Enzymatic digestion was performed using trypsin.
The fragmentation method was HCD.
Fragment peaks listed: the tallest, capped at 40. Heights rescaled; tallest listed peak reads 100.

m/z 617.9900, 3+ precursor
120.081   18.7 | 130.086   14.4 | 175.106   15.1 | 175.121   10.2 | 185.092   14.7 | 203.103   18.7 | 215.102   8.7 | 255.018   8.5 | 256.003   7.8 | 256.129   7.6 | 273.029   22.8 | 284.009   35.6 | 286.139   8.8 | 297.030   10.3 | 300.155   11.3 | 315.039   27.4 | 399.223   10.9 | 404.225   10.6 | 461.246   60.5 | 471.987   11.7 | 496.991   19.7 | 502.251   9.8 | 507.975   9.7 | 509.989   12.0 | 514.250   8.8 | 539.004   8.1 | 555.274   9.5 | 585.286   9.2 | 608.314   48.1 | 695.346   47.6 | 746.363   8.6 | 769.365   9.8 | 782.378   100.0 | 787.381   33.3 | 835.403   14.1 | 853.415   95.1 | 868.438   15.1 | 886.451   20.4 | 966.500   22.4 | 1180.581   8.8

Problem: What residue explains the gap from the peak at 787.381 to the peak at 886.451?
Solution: Gap 99.070: valine (V), residue mass 99.068.

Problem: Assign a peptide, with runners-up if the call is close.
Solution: TTAN(deam)LAVDVIASSFGQTR - fairly high

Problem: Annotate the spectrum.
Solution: 120.081: Imm-F, 175.106: a(2), 175.121: y(1), 185.092: b(2)-H2O, 203.103: b(2), 215.102: internal VD, 256.129: b(3)-H2O, 286.139: internal AVD, 300.155: internal AN(deam)L, 399.223: internal N(deam)LAV, 404.225: y(3), 461.246: y(4), 502.251: b(5), 555.274: b(6)-H2O, 608.314: y(5), 695.346: y(6), 769.365: b(8)-H2O, 782.378: y(7), 787.381: b(8), 835.403: y(8)-H2O, 853.415: y(8), 868.438: b(9)-H2O, 886.451: b(9), 966.500: y(9)

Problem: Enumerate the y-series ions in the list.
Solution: y1, y3, y4, y5, y6, y7, y8 and y9.

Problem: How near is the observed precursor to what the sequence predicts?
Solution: Against the calculated m/z of 617.9864, the error is +5.8 ppm.

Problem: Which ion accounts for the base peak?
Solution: m/z 782.378, ion y(7), the last 7 residues (SSFGQTR), charge 1+.

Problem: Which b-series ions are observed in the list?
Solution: b2, b5, b8 and b9.